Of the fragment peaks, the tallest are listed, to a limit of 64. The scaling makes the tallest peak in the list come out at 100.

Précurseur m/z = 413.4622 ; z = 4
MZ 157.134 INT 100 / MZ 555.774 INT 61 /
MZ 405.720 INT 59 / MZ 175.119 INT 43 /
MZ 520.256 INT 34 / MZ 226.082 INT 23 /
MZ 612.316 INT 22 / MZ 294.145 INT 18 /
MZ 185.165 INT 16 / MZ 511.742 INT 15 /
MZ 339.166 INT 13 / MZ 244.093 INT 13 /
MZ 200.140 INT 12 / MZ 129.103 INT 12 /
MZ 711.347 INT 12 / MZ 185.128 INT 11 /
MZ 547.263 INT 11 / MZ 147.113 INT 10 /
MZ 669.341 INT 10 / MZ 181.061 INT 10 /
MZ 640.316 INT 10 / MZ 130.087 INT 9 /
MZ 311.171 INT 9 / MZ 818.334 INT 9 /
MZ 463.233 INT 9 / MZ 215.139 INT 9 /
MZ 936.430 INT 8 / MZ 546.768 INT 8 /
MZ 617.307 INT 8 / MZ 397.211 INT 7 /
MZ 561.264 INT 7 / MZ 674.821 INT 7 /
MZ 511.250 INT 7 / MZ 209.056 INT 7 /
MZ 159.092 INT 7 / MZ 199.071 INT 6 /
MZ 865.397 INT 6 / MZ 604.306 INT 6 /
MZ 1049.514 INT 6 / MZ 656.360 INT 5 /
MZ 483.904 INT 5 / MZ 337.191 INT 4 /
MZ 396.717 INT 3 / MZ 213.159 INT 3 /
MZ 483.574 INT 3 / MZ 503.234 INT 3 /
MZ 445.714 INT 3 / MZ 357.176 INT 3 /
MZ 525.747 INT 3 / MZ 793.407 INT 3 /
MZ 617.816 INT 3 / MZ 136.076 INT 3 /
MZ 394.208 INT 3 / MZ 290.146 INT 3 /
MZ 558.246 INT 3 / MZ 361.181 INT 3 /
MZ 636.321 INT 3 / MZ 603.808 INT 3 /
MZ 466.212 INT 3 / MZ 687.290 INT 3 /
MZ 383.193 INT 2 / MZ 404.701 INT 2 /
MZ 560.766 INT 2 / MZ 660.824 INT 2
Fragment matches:
- 175.119: y1
- 290.146: y2
- 337.191: y5++
- 405.720: y6++
- 463.233: y7++
- 520.256: y8++
- 555.774: y9++
- 612.316: y10++
- 669.341: y11++
- 185.128: b2
- 793.407: y6-NH3
- 396.717: y6-H2O++
- 397.211: y6-NH3++
- 511.250: y8-H2O++
- 511.742: y8-NH3++
- 546.768: y9-H2O++
- 547.263: y9-NH3++
- 603.808: y10-NH3++
- 660.824: y11-NH3++
- 157.134: a2
- 226.082: internal-EN-H2O
- 244.093: internal-EN
- 339.166: internal-IEN-H2O
- 357.176: internal-IEN
Possible peptides:
  AIENLANDHNIRDR, 99%
Modified residues: none; Calculated mass: 1649.8234 Da; Intensity explained: 64%; Bonds covered: 10 of 13; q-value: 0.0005; Source protein: Transcription termination/antitermination protein NusG (nusG, P55976); Order not shown by the fragments: A1-I2, N10-R12

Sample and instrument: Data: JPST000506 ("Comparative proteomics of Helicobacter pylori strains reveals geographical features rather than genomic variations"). Sample details: organism: Helicobacter pylori. Digestion: trypsin.